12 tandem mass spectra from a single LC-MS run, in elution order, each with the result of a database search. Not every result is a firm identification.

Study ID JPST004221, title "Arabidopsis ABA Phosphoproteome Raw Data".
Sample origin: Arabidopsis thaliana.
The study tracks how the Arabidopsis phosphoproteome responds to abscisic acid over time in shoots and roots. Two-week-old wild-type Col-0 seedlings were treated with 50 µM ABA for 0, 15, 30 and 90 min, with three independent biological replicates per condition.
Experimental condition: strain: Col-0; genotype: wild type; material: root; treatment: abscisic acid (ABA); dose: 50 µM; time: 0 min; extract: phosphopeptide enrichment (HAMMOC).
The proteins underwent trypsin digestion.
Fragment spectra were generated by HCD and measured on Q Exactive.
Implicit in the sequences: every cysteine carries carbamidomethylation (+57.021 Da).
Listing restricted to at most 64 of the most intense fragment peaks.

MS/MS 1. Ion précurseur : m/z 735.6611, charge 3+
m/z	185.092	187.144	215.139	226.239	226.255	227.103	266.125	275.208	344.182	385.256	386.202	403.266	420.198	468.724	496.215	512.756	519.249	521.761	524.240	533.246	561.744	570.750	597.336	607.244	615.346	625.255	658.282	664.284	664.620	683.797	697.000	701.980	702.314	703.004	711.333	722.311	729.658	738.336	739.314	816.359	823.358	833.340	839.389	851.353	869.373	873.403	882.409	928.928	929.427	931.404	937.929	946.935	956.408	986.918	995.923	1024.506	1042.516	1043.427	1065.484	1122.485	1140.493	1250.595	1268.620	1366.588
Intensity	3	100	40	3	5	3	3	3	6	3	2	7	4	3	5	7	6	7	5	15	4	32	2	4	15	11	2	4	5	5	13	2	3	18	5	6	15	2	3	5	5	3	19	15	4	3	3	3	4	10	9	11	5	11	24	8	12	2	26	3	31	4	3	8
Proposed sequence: TLETEHQPEPSSSS[+79.9663]PDQKK 0.85; else TLETEHQPEPSSS[+79.9663]SPDQKK 0.10
Localization is not certain.
Fragment assignments, taking the likeliest candidate: a2 187.14, b2 215.14, y10²⁺ 570.75, y10 1140.49, b9 1065.48, y17²⁺ 995.92, b7 839.39, prec-H3PO4³⁺ 703.00, prec-H2O³⁺ 729.66, y5 615.35, b9²⁺ 533.25, y10-H3PO4 1042.52, y17-H3PO4²⁺ 946.94, y17-H2O²⁺ 986.92, y16²⁺ 931.40, y12 1366.59, y10-H3PO4²⁺ 521.76, y3 403.27, b3 344.18, y8 956.41, y12²⁺ 683.80, y17³⁺ isotope 664.62, internal TEHQ 496.22, b6 711.33, y14²⁺ 816.36, b9-H2O²⁺ 524.24, b7²⁺ 420.20, y7 869.37, y10-H2O²⁺ 561.74, y17³⁺ 664.28, y12-H3PO4 1268.62, y18³⁺ isotope 702.31, internal PE 227.10, y10-H2O 1122.49, y13-NH3²⁺ 739.31, y2 275.21, internal HQ 266.13, b8²⁺ 468.72, internal PS 185.09, y16-H3PO4²⁺ 882.41, y3-H2O 385.26, y7-H3PO4²⁺ 386.20, y18³⁺ 701.98, y5-H2O 597.34

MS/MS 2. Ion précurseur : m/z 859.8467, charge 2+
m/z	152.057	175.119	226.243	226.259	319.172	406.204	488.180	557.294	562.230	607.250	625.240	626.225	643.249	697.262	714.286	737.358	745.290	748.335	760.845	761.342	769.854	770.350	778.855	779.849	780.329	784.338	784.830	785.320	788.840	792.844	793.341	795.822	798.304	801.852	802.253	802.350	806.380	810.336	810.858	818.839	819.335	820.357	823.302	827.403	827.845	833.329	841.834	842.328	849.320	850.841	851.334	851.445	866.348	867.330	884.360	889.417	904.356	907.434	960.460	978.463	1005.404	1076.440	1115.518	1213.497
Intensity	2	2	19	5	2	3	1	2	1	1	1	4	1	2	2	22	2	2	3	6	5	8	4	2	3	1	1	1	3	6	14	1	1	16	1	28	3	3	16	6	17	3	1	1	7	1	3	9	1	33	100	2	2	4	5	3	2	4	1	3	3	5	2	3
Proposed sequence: QTM[+15.9949]EHATS[+79.9663]PSFSGSR 0.99
Fragment assignments: prec-NH3²⁺ 851.33, prec-H2O²⁺ 850.84, y7 737.36, prec-H3PO4²⁺ 810.86, prec-CH4SO²⁺ 827.85, y10 1076.44, b8-H3PO4 884.36, y9-H3PO4 907.43, b5-NH3 626.23, y9 1005.40, y8-H3PO4 806.38, y4 406.20, y11 1213.50, y10-H3PO4 978.46, y1 175.12, y13²⁺ 745.29, b6 714.29, b6-NH3 697.26, y8 904.36, y3 319.17, y11-H3PO4 1115.52, b7-NH3 798.30, y11²⁺ 607.25, y14²⁺ 795.82, b5 643.25, b5-H2O 625.24, b4-H2O 488.18

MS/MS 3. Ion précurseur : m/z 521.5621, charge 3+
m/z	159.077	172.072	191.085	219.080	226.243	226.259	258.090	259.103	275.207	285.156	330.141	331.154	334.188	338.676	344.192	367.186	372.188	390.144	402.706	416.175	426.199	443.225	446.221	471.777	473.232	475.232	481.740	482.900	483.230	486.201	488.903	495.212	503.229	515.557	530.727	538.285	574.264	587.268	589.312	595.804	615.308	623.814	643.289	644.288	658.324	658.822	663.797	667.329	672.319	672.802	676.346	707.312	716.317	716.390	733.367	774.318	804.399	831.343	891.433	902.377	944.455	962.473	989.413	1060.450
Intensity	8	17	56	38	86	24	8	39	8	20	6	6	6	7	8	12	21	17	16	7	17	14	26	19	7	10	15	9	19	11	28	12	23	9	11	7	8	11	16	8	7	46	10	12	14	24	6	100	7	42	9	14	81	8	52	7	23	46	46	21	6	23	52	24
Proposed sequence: MSGNLASAGSNS[+79.9663]MKK 0.90; else MSGNLASAGS[+79.9663]NSMKK 0.10
Localization is not certain.
Fragment assignments, taking the likeliest candidate: y14-H3PO4²⁺ 667.33, y14²⁺ 716.32, a2 191.09, y9 989.41, y7-H3PO4 733.37, y9-H3PO4 891.43, y13-H3PO4²⁺ 623.81, y7 831.34, y13²⁺ 672.80, internal SGN 259.10, b2 219.08, prec-H3PO4³⁺ 488.90, y9-H3PO4²⁺ 446.22, y10 1060.45, y8-H3PO4 804.40, y10-H3PO4 962.47, b5 503.23, internal SGNL 372.19, y8 902.38, internal GNL 285.16, b4 390.14, internal GN 172.07, y5-H3PO4 589.31, y8-H3PO4²⁺ 402.71, y10-H3PO4²⁺ 481.74, y14-H2O²⁺ 707.31, y9²⁺ 495.21, y7-H3PO4²⁺ 367.19, y12²⁺ 644.29, b5-NH3 486.20, y10²⁺ 530.73, y11²⁺ 587.27, b7-H2O 643.29, a5 475.23, y6-H3PO4 676.35, prec-H2O³⁺ 515.56, internal AS 159.08, b6 574.26, y2 275.21, b3-H2O 258.09, y7²⁺ 416.18, y6-H3PO4²⁺ 338.68, y6 774.32, y11-H3PO4²⁺ 538.29, y13-H2O²⁺ 663.80, internal AGSN 330.14

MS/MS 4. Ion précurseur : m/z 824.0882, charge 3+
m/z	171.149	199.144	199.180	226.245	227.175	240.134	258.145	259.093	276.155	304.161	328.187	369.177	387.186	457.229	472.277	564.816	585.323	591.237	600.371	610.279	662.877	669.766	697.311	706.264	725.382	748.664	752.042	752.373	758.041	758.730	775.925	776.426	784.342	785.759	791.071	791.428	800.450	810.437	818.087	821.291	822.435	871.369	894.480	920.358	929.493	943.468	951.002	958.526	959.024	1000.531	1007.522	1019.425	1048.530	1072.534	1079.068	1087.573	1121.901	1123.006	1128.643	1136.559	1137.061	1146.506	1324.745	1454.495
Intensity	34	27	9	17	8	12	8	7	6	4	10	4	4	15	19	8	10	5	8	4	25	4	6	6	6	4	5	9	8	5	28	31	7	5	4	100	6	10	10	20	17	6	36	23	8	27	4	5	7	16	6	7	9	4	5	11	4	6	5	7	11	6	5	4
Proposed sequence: VVEEKPAS[+79.9663]PEPVKAEAEKPVEK 0.99
Fragment assignments: prec-H3PO4³⁺ 791.43, y17-H3PO4²⁺ 894.48, a2 171.15, y14²⁺ isotope 776.43, y14²⁺ 775.93, y17²⁺ 943.47, b2 199.14, y12²⁺ 662.88, y4 472.28, b8-H3PO4 822.44, y9 1000.53, b4 457.23, y20²⁺ isotope 1137.06, y20-H3PO4²⁺ 1087.57, prec-H2O³⁺ 818.09, y15-H3PO4²⁺ 810.44, b3 328.19, b5 585.32, y2-H2O 258.15, y8 929.49, y10²⁺ 564.82, y20³⁺ 758.04, y5 600.37, y20²⁺ 1136.56, y18-H3PO4²⁺ isotope 959.02, internal EE 259.09, y2 276.16, b10 1146.51, y7 800.45, y18²⁺ 1007.52, y18-H3PO4²⁺ 958.53, y12 1324.75, internal EEK-H2O 369.18, internal EEK 387.19, b18-H3PO4²⁺ 951.00

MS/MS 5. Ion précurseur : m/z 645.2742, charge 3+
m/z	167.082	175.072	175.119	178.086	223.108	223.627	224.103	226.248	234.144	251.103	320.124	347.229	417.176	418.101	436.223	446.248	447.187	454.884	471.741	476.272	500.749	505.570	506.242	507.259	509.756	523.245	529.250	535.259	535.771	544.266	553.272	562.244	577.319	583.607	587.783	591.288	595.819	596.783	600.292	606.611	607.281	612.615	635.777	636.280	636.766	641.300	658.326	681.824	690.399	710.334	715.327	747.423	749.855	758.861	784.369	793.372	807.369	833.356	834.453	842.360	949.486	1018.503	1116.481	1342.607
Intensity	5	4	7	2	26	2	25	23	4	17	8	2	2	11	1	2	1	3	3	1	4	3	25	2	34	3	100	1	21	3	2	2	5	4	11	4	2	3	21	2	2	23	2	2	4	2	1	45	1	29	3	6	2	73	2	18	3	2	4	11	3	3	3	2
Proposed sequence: SYS[+79.9663]PGYEGAAAAAPDRDR 0.99
Fragment assignments: y15²⁺ 758.86, y13²⁺ 681.82, y14²⁺ 710.33, a2 223.11, y15³⁺ 506.24, prec-H3PO4³⁺ 612.62, y12²⁺ 600.29, y11²⁺ 535.77, y16-H3PO4²⁺ 793.37, b2 251.10, b3 418.10, y16²⁺ 842.36, b3-H3PO4 320.12, y1 175.12, y12-H2O²⁺ 591.29, y9²⁺ 471.74, y15-H2O²⁺ 749.86, y5-NH3 641.30, y3 446.25, y10²⁺ 507.26, y16-H2O²⁺ 833.36, y3²⁺ 223.63, b4-H3PO4 417.18, y5 658.33, y8²⁺ 436.22, internal PGYE 447.19

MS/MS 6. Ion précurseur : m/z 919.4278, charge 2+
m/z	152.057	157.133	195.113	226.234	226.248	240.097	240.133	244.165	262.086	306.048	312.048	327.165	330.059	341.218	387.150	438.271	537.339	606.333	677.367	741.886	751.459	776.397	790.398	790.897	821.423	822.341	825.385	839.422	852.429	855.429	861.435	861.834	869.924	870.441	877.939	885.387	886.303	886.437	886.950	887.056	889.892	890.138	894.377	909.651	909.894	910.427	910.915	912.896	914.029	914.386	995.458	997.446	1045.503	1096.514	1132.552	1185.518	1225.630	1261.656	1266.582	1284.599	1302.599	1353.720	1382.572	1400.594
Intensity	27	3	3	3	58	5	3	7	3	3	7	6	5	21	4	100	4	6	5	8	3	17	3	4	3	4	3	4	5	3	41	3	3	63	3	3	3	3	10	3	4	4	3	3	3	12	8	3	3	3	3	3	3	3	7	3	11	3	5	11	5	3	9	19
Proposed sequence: TSS[+79.9663]EKSEEELTVPPPK 0.98
Fragment assignments: y4 438.27, prec-H3PO4²⁺ 870.44, y3 341.22, y14-H3PO4²⁺ 776.40, prec-H2O²⁺ 910.43, y11 1225.63, b12-H2O 1382.57, y13²⁺ 741.89, prec-NH3²⁺ 910.92, y2 244.17, y12²⁺ 677.37, b12-H3PO4 1302.60, b4-H3PO4 387.15, y5 537.34, y12 1353.72, y14²⁺ 825.39, internal PP 195.11

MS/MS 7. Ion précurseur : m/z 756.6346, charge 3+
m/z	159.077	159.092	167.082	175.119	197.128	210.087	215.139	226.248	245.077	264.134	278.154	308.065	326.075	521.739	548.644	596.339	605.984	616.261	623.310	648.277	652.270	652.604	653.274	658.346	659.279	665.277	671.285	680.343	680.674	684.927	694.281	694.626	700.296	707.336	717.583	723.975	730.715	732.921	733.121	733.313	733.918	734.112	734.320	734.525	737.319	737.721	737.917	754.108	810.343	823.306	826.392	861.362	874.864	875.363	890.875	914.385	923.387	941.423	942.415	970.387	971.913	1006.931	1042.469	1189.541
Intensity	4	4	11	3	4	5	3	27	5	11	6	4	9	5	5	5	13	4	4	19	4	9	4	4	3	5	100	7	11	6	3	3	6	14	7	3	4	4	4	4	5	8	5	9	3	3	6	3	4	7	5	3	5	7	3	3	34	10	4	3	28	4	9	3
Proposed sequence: ASS[+79.9663]PPEGEDEFTDDDGTKYK 0.95
Fragment assignments: y16²⁺ 923.39, y17²⁺ 971.91, y17³⁺ 648.28, y8 941.42, y9 1042.47, b3 326.08, y15²⁺ isotope 875.36, y7 826.39, y15²⁺ 874.86, y5 596.34, y9²⁺ 521.74, b3-H2O 308.07, b2 159.08, y14²⁺ 810.34, prec-H3PO4³⁺ 723.98, y16-H2O²⁺ 914.39, y10 1189.54

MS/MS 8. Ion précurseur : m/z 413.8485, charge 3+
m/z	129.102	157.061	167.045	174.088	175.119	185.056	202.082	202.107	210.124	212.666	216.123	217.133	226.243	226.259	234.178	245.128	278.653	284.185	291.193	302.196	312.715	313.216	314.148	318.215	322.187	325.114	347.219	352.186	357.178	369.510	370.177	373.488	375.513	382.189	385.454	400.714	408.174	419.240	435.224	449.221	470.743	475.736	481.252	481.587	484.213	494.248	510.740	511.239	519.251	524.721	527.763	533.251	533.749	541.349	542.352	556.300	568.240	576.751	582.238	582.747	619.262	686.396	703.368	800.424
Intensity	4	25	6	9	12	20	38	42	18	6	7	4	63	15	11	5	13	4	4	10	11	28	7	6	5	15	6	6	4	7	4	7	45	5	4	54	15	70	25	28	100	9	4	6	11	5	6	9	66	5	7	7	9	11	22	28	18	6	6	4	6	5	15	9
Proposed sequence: SNAS[+79.9663]PFHPFR 0.99
Fragment assignments: y8-H3PO4²⁺ 470.74, y3 419.24, y6²⁺ 400.71, b2 202.08, y4 556.30, y7-H3PO4²⁺ 435.22, b2-NH3 185.06, y3²⁺ 210.12, y9-NH3²⁺ 568.24, prec-NH3³⁺ 408.17, y5 703.37, y4²⁺ 278.65, y1 175.12, y7²⁺ 484.21, y6 800.42, a2 174.09, y9-H3PO4²⁺ 527.76, y9²⁺ 576.75, y5²⁺ 352.19, y2 322.19, internal PFH 382.19, internal PF 245.13, internal PF-CO 217.13

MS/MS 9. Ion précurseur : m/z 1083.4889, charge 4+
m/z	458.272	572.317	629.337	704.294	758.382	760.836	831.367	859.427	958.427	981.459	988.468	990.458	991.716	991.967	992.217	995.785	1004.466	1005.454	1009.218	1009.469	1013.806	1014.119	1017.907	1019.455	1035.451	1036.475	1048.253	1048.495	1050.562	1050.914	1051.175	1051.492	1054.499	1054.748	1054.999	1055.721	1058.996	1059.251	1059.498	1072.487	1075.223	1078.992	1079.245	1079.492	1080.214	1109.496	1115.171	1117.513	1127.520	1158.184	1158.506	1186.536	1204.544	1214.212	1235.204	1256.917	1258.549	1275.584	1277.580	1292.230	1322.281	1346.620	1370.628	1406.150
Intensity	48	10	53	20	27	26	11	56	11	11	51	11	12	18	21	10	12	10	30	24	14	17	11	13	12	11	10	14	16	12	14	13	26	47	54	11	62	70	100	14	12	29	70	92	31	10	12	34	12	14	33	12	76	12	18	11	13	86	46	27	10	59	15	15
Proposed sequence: VTS[+79.9663]PVKDENQDNLASVGQDHGEDKNNLAASEETEGNPSVR 0.80; else VT[+79.9663]SPVKDENQDNLASVGQDHGEDKNNLAASEETEGNPSVR 0.10
Localization is not certain.
Fragment assignments, taking the likeliest candidate: y20²⁺ isotope 1059.50, prec-NH3⁴⁺ isotope 1079.49, y12 1275.58, y11 1204.54, prec-NH3⁴⁺ 1079.25, y20²⁺ 1059.00, y13 1346.62, y8 859.43, y6 629.34, y9 988.47, y4 458.27, y24²⁺ 1277.58, y10 1117.51, prec-H2O⁴⁺ 1078.99, y7 758.38, b13²⁺ 760.84, y37⁴⁺ 2nd isotope 992.22, b12²⁺ 704.29, y37⁴⁺ isotope 991.97, y26²⁺ 1370.63, y27²⁺ 1406.15, b32³⁺ 1158.18, b23²⁺ 1258.55, b28³⁺ 1019.46, y21²⁺ 1127.52, y37⁴⁺ 991.72, b31³⁺ 1115.17, y11-H2O 1186.54, b19-H3PO4²⁺ 990.46, b15-NH3²⁺ 831.37, y5 572.32, b27³⁺ 995.79

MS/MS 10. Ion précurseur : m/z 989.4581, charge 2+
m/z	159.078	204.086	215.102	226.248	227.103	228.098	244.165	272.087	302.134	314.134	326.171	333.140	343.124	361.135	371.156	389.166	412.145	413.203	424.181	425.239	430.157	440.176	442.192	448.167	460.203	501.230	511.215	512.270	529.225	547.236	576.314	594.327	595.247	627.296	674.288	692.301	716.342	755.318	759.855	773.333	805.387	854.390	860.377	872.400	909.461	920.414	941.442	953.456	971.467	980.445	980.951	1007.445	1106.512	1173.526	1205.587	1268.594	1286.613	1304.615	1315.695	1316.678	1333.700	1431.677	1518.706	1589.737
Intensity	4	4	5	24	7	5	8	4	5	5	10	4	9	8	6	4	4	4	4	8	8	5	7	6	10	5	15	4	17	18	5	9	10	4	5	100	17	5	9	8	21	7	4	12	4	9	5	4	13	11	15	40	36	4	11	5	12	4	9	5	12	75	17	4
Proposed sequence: VDSSASPEVVSDLPPSS[+79.9663]PK 0.80; else VDSSASPEVVSDLPPS[+79.9663]SPK 0.20
Localization is not certain.
Fragment assignments, taking the likeliest candidate: y6 692.30, y13 1431.68, y9 1007.45, y10 1106.51, y7 805.39, b6 547.24, y13²⁺ 716.34, b6-H2O 529.23, y14 1518.71, prec-NH3²⁺ 980.95, b10 971.47, b13 1286.61, y13-H3PO4 1333.70, b9 872.40, prec-H2O²⁺ 980.45, y11 1205.59, internal PEV 326.17, y5 595.25, b5 460.20, y14²⁺ 759.86, y8 920.41, y6-H3PO4 594.33, y2 244.17, b8 773.33, internal DSSA 361.14, internal PEVV 425.24, b9-H2O 854.39, b5-H2O 442.19, internal PE 227.10, b4-H2O 371.16, b2 215.10, y6-H2O 674.29, b3 302.13, b8-H2O 755.32, b13-H2O 1268.59, internal SPE 314.13, b10-H2O 953.46, internal SPEV 413.20, b4 389.17, internal SSAS 333.14, internal PEVVS 512.27, y15 1589.74, internal SA 159.08, y9-H3PO4 909.46, internal PEVVSD 627.30, b12 1173.53

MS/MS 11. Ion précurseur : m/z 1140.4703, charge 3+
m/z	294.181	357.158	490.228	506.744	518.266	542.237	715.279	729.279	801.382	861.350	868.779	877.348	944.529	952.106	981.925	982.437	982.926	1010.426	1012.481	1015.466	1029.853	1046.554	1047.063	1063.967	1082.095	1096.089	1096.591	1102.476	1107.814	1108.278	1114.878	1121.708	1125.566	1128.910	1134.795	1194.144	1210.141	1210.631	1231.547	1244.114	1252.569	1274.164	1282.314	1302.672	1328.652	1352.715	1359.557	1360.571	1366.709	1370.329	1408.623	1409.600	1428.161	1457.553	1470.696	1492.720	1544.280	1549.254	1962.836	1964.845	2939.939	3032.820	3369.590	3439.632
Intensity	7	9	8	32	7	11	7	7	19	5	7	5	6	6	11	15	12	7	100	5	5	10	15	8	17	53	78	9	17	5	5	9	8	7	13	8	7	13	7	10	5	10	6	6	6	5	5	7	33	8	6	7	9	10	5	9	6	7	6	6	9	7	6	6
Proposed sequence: YGGDAGDRS[+79.9663]PTHYPQAEEGEDEDEVNNLFK 0.50; else YGGDAGDRSPT[+79.9663]HYPQAEEGEDEDEVNNLFK 0.05; else something unlisted 0.45
Localization is not certain.
Fragment assignments, taking the likeliest candidate: prec-H3PO4³⁺ 1107.81, prec-NH3³⁺ 1134.80, y17²⁺ 981.93, b13 1457.55, b13²⁺ 729.28, y2 294.18, b13-H3PO4 isotope 1360.57, y12 1408.62, y17 1962.84, b13-H3PO4 1359.56, b9-H3PO4 861.35, b16²⁺ 877.35

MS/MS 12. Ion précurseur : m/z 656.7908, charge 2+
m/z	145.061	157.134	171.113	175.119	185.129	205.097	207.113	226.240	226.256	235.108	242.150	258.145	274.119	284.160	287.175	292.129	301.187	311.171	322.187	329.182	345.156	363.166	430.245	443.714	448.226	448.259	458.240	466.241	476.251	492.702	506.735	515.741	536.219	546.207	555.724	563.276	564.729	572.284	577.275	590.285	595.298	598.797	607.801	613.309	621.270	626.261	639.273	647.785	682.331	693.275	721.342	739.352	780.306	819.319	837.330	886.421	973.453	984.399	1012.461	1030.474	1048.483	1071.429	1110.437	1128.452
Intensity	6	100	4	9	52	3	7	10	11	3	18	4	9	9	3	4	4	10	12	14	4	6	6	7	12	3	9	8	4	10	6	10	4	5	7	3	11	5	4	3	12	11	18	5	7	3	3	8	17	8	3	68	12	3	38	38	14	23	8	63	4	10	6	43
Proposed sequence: ALGSFGSFGS[+79.9663]FR 0.98
Fragment assignments: a2 157.13, y7-H3PO4 739.35, y10-H3PO4 1030.47, b2 185.13, y10 1128.45, y8-H3PO4 886.42, y7 837.33, y8 984.40, prec-H3PO4²⁺ 607.80, b3 242.15, y6-H3PO4 682.33, b4 329.18, y9-H3PO4 973.45, y6 780.31, y5-H3PO4 595.30, y4-H3PO4 448.23, y2 322.19, y10²⁺ 564.73, y10-H3PO4²⁺ 515.74, y9 1071.43, b4-H2O 311.17, y8²⁺ 492.70, y1 175.12, internal GSF-H2O 274.12, b5-H2O 458.24, y5 693.28, prec-H2O²⁺ 647.79, internal SF-CO 207.11, y10-H2O²⁺ 555.72, y11²⁺ 621.27, y8-H3PO4²⁺ 443.71, internal GS 145.06, y10-H2O 1110.44, y11-H3PO4²⁺ 572.28, y4 546.21, a4 301.19, internal GSF 292.13, y9²⁺ 536.22, b5 476.25, internal LGS 258.15, internal LG 171.11, internal SF 235.11, internal FG 205.10, y7-H2O 819.32